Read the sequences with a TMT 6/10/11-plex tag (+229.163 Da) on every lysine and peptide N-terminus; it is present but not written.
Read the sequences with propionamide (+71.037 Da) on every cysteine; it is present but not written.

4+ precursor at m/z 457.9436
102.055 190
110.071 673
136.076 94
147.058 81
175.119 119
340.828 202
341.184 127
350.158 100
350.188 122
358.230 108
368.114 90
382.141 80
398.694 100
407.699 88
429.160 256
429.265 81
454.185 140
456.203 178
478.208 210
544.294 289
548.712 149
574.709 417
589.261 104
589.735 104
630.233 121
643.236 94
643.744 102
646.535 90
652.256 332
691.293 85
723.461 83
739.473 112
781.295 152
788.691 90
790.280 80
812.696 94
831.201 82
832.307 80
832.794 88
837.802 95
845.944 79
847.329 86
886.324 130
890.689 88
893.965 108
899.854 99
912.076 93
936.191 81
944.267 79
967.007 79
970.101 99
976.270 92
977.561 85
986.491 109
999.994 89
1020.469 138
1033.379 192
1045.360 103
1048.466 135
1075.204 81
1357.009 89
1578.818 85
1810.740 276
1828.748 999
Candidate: QADHDDHECCER - 0.99
Modified residues: only the fixed ones | Calculated monoisotopic mass: 1827.7467 Da | Mass error: -0.8 ppm | Bonds covered: 10 of 11 | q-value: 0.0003 | Protein match: Potassium voltage-gated channel subfamily A member 1 (Kcna1, P16388) | Residues: 27-38 | Taxon: Mus musculus | Order taken from the database: C10-E11
What each peak is:
102.055 190 immonium E
110.071 673 immonium H
136.076 94 ?
147.058 81 ?
175.119 119 y1
340.828 202 ?
341.184 127 b4++
350.158 100 b7+++
350.188 122 ?
358.230 108 b1
368.114 90 ?
382.141 80 y5-H2O++
398.694 100 b5++
407.699 88 ?
429.160 256 y9+++
429.265 81 b2
454.185 140 ?
456.203 178 b6++
478.208 210 y3
544.294 289 b3
548.712 149 ?
574.709 417 y8++
589.261 104 b8++
589.735 104 ?
630.233 121 ?
643.236 94 y9++
643.744 102 ?
646.535 90 ?
652.256 332 y4
691.293 85 ?
723.461 83 ?
739.473 112 ?
781.295 152 y5
788.691 90 ?
790.280 80 ?
812.696 94 ?
831.201 82 ?
832.307 80 ?
832.794 88 ?
837.802 95 ?
845.944 79 ?
847.329 86 ?
886.324 130 ?
890.689 88 ?
893.965 108 ?
899.854 99 ?
912.076 93 ?
936.191 81 ?
944.267 79 ?
967.007 79 ?
970.101 99 ?
976.270 92 ?
977.561 85 ?
986.491 109 ?
999.994 89 ?
1020.469 138 a7
1033.379 192 y7
1045.360 103 ?
1048.466 135 b7
1075.204 81 ?
1357.009 89 ?
1578.818 85 ?
1810.740 276 ?
1828.748 999 p

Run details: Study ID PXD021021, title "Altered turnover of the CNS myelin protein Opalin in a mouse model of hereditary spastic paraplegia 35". Sample from Mus musculus. Myelin purified from brain by sucrose gradient; acetone precipitation, DTT reduction, acrylamide alkylation, trypsin digestion, TMTsixplex labelling, OFFGEL fractionation (12 fractions), StageTip desalting; Easy-nLC C18 60 min gradient, Orbitrap Velos HCD top10. Experimental condition: material: brain myelin; mixed conditions: wild type and FA2H knockout at 6, 13 and 17 months. Enzyme used for proteolysis: trypsin. Measurements were performed with LTQ Orbitrap Velos as the instrument. Fragment m/z values are singly charged equivalents where a charge could be assigned, and as recorded otherwise.